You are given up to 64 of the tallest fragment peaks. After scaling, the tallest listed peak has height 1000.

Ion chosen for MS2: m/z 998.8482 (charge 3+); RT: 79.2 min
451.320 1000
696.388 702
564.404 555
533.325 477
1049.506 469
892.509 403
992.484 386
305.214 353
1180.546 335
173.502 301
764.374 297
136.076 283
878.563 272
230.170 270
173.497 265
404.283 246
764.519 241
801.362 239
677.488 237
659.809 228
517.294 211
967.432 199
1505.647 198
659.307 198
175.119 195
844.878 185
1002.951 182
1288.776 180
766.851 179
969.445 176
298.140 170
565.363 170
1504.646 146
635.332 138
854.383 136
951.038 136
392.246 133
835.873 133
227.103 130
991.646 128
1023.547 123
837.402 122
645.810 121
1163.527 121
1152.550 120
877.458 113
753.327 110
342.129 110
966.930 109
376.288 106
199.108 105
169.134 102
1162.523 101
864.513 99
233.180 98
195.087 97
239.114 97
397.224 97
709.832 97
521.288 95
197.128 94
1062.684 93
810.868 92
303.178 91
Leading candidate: [+304.2071]-SENELDGMHTGGSSPEALNSLLK[+304.2071] [0.99]
Modified residues: a TMTpro tag on the N-terminus and a TMTpro tag on K23; Monoisotopic mass: 2993.5261 Da; Backbone bonds with an ion: 19 of 22; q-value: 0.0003; From protein: Microtubule-actin cross-linking factor 1 (Macf1, D3ZHV2); Species: Rattus norvegicus; Measured neutral mass: 2993.523 Da
Peak assignments:
451.320 1000 (y1)
696.388 702 (?)
564.404 555 (y2)
533.325 477 (?)
1049.506 469 (b7)
892.509 403 (?)
992.484 386 (b6)
305.214 353 (whole tag)
1180.546 335 (b8)
173.502 301 (?)
764.374 297 (b4)
136.076 283 (?)
878.563 272 (y5)
230.170 270 (?)
173.497 265 (?)
404.283 246 (?)
764.519 241 (y4)
801.362 239 (b13-H2O^2)
677.488 237 (y3)
659.809 228 (b9^2 isotope)
517.294 211 (?)
967.432 199 (b16^2 isotope)
1505.647 198 (?)
659.307 198 (b9^2)
175.119 195 (?)
844.878 185 (b14-H2O^2)
1002.951 182 (?)
1288.776 180 (y9)
766.851 179 (b12^2)
969.445 176 (?)
298.140 170 (internal PEA)
565.363 170 (?)
1504.646 146 (?)
635.332 138 (b3)
854.383 136 (?)
951.038 136 (?)
392.246 133 (b1)
835.873 133 (?)
227.103 130 (internal PE)
991.646 128 (y6)
1023.547 123 (?)
837.402 122 (?)
645.810 121 (?)
1163.527 121 (b8-NH3)
1152.550 120 (a8)
877.458 113 (b5)
753.327 110 (?)
342.129 110 (?)
966.930 109 (b16^2)
376.288 106 (?)
199.108 105 (internal PE-CO)
169.134 102 (?)
1162.523 101 (?)
864.513 99 (?)
233.180 98 (?)
195.087 97 (?)
239.114 97 (internal HT)
397.224 97 (?)
709.832 97 (b10^2)
521.288 95 (b2)
197.128 94 (?)
1062.684 93 (y7)
810.868 92 (?)
303.178 91 (?)

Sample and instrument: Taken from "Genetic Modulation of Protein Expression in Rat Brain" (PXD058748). Species: Rattus norvegicus. The sample: material: whole brain. Peptides were produced with trypsin as the protease. Fragmentation: HCD; instrument: Orbitrap Fusion.